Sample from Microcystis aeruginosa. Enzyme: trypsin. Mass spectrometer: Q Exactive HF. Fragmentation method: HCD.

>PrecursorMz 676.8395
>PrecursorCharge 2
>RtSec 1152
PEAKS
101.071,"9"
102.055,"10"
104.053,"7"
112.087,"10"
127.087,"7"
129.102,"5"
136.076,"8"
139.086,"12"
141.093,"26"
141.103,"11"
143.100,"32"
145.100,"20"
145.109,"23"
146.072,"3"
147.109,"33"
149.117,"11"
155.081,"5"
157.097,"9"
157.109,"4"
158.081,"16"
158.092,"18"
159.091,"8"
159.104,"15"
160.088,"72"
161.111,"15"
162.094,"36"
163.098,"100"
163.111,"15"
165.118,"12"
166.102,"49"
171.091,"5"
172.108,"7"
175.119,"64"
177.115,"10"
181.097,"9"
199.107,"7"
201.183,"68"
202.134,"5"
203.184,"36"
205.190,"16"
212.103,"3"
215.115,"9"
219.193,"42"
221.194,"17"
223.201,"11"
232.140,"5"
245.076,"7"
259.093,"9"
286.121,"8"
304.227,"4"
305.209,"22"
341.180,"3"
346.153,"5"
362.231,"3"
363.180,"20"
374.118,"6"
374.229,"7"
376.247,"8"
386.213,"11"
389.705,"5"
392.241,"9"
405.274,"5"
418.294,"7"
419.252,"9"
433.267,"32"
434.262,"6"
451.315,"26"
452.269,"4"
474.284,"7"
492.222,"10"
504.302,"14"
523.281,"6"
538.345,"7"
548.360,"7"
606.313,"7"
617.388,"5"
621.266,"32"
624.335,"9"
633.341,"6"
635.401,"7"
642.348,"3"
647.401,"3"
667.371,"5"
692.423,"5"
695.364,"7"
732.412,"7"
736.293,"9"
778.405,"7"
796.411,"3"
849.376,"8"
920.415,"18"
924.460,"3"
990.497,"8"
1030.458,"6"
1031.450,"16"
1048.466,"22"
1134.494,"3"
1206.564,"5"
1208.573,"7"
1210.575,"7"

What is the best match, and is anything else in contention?
[+304.2054]-QAIDEEMGR
ID confidence: 0.99

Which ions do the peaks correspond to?
y1 (175.119), y2 (232.140), y3 (363.180), y4 (492.222), y5 (621.266), y6 (736.293), y7 (849.376), y8 (920.415), b1 (433.267), b2 (504.302), b3 (617.388), b4 (732.412), b6 (990.497), y1-H2O (157.109), y1-NH3 (158.092), y2-NH3 (215.115), y3-NH3 (346.153), a1 (405.274), Q immonium (101.071), E immonium (102.055), M immonium (104.053), R-NH3 immonium (112.087)

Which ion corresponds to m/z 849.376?
The peak at m/z 849.376 is assigned to y7, which represents the last 7 residues (IDEEMGR), charge 1+.

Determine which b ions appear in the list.
b1, b2, b3, b4 and b6.